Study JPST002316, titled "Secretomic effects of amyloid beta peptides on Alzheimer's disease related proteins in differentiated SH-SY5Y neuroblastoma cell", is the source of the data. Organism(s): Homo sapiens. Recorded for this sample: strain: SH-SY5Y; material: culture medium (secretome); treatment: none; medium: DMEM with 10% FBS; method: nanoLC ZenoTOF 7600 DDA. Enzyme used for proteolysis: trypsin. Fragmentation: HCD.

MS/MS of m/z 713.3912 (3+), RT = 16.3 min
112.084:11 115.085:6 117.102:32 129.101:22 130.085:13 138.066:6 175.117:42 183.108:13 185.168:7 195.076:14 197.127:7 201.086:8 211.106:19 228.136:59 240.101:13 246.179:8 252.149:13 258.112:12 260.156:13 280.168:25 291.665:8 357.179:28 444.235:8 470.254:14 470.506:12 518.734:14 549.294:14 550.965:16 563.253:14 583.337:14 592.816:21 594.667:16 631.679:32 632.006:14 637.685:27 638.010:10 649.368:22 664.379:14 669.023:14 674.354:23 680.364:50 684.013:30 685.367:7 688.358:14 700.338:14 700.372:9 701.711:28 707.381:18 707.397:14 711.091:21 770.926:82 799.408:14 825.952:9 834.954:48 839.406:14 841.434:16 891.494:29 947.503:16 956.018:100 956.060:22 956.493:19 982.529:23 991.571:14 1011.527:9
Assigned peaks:
| m/z | ion |
|---|---|
| 175.117 | y1 |
| 211.106 | b2-NH3 |
| 228.136 | b2 |
| 280.168 | y4^2+ |
| 357.179 | b3 |
| 444.235 | y7^2+ |
| 470.254 | b4 |
| 592.816 | y10^2+ |
| 594.667 | y15^3+ |
| 637.685 | y16^3+ |
| 649.368 | y11^2+ |
| 680.364 | y17^3+ |
| 707.381 | precursor-H2O^3+ |
| 770.926 | y13^2+ |
| 799.408 | y6-NH3 |
| 825.952 | y14-H2O^2+ |
| 834.954 | y14^2+ |
| 841.434 | b7 |
| 891.494 | y15^2+ |
| 947.503 | y16-NH3^2+ |
| 956.018 | y16^2+ |
| 982.529 | b17^2+ |
| 1011.527 | y17-NH3^2+ |
Proposed peptide: VQELQDKLSPLAQELRDR (0.99)
PTMs: none
Calculated mass: 2137.1491 Da
Share of listed intensity explained: 54%
Neutral mass: 2137.152 Da
Order not shown by the fragments: D6-K7, S9-L11, A12-E14, L15-D17